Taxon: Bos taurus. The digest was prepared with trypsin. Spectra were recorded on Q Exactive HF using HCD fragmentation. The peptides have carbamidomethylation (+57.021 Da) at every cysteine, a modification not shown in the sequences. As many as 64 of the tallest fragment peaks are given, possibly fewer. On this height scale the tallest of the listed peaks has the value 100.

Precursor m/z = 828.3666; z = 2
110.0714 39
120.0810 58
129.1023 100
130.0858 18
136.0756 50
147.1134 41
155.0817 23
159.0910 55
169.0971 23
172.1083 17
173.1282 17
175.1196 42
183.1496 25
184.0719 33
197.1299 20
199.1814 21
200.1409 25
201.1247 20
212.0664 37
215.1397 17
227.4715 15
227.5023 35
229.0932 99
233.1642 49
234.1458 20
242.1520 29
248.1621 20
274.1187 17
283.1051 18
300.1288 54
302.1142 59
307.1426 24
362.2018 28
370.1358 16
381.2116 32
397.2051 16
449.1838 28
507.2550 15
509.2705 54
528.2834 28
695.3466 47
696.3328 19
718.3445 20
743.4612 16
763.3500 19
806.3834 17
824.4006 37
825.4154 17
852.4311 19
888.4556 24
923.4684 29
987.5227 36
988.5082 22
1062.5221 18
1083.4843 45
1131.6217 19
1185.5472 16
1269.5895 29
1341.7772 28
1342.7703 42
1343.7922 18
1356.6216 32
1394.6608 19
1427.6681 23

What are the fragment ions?
147.1134 (y1 +K), 248.1621 (y2 +T), 362.2018 (y3 +N), 509.2705 (y4 +F), 695.3466 (y5 +W), 824.4006 (y6 +E), 923.4684 (y7 +V), 1083.4843 (y8 +C), 1269.5895 (y9 +W), 1356.6216 (y10 +S), 1427.6681 (y11 +A), 229.0932 (b2 +NN), 300.1288 (b3 +A), 129.1023 (y1-H2O), 130.0858 (y1-NH3), 806.3834 (y6-H2O), 212.0664 (b2-NH3), 283.1051 (b3-NH3), 370.1358 (b4-NH3), 120.0810 (Imm-F), 159.0910 (Imm-W)

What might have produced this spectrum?
NNASWCVEWFNTK
Probability: 0.99

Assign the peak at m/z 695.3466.
m/z 695.3466 is y5: the last 5 residues (WFNTK), charge 1+.

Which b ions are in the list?
b2 and b3.